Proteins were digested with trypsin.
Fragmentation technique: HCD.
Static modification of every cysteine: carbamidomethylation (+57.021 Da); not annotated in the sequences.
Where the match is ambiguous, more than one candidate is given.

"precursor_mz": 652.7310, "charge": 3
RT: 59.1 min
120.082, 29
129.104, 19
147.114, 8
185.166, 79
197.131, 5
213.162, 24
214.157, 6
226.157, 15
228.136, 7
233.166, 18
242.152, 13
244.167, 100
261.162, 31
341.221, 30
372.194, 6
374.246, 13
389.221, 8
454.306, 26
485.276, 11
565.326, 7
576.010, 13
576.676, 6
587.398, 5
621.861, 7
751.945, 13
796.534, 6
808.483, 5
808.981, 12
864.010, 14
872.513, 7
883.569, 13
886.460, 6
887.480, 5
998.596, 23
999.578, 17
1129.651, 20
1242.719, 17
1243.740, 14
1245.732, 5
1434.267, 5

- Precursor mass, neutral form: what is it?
  By the relation M = (m/z − 1.00728) × 3, M is 1955.171 Da.

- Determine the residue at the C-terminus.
  Residue: lysine (K).

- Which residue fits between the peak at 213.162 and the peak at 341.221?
  Spacing 128.059 -> glutamine (Q), residue mass 128.059.

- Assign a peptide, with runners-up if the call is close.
  * LVQLFLLMDSTKLPIPK (99%)

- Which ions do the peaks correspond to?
  imm. F = 120.082; y1-H2O = 129.104; y1 = 147.114; a2 = 185.166; b2 = 213.162; int(QL-CO) = 214.157; y2-H2O = 226.157; int(VQ) = 228.136; int(LF-CO) = 233.166; int(QL) = 242.152; y2 = 244.167; int(LF) = 261.162; b3 = 341.221; int(LFL) = 374.246; int(QLF) = 389.221; b4 = 454.306; y10^2+ = 565.326; y11^2+ = 621.861; b13^2+ = 751.945; y7 = 796.534; y14^2+ = 808.483; y15^2+ = 872.513; y8 = 883.569; y9 = 998.596; y11 = 1242.719

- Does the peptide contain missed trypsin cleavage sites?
  No cut occurred after K12, so the count is 1.

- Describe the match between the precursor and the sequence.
  With a calculated m/z of 652.7249, the error comes to +9.3 ppm.

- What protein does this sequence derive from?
  Melanoma-associated antigen E1 (MAGEE1, Q9HCI5), residues 752 to 768.

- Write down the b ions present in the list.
  b2, b3, b4 and b13.